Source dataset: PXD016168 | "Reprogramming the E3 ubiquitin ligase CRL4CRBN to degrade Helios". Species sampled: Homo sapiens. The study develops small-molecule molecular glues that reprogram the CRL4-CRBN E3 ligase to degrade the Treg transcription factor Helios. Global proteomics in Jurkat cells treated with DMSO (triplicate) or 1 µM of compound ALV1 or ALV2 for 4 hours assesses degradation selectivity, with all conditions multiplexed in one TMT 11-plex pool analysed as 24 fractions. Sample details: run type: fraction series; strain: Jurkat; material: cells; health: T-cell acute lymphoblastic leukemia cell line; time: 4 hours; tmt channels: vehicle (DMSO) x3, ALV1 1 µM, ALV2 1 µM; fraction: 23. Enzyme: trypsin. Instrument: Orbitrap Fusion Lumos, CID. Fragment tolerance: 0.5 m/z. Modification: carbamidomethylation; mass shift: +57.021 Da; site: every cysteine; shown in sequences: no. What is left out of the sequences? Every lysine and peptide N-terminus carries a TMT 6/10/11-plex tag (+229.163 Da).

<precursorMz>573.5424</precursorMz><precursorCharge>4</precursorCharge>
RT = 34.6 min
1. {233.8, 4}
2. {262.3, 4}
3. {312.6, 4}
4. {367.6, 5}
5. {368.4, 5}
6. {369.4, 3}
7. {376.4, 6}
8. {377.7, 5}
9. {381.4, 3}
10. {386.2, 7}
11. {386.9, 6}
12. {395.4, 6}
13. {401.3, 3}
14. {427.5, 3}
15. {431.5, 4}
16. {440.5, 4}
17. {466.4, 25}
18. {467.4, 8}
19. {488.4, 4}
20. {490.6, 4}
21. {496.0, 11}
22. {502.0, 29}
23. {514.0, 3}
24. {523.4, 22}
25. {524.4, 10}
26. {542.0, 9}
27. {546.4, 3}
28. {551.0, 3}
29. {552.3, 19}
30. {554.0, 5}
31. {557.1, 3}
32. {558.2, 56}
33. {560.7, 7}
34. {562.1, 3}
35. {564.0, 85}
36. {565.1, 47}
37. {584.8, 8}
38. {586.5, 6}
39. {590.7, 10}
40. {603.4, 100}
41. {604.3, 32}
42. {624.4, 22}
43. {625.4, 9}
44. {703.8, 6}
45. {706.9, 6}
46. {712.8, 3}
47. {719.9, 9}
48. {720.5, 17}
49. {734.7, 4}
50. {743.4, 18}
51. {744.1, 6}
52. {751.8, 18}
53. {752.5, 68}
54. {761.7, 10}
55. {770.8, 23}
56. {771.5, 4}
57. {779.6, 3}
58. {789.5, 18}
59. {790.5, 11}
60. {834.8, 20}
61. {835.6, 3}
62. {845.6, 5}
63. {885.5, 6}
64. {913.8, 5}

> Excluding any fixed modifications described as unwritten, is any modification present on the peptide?
No modification to report.

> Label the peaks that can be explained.
466.4 is y4; 523.4 is y5 +G; 262.3 is y5^2; 624.4 is y6 +T; 752.5 is y7 +Q; 751.8 is y14^2; 502.0 is y14^3; 564.0 is y15^3 +W; 401.3 is b2 +GN; 488.4 is b3 +S; 603.4 is b4 +D; 789.5 is b5 +W; 719.9 is b11^2; 770.8 is b12^2 +T; 834.8 is b13^2 +Q; 771.5 is b5-H2O; 467.4 is y4 13C; 524.4 is y5 13C; 604.3 is b4 13C; 625.4 is y6 13C; 790.5 is b5 13C

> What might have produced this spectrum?
GNSDWPERPGLTQTGPGHR, 0.99

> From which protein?
Ankyrin repeat domain-containing protein 27 (ANKRD27, Q96NW4), residues 998 to 1016.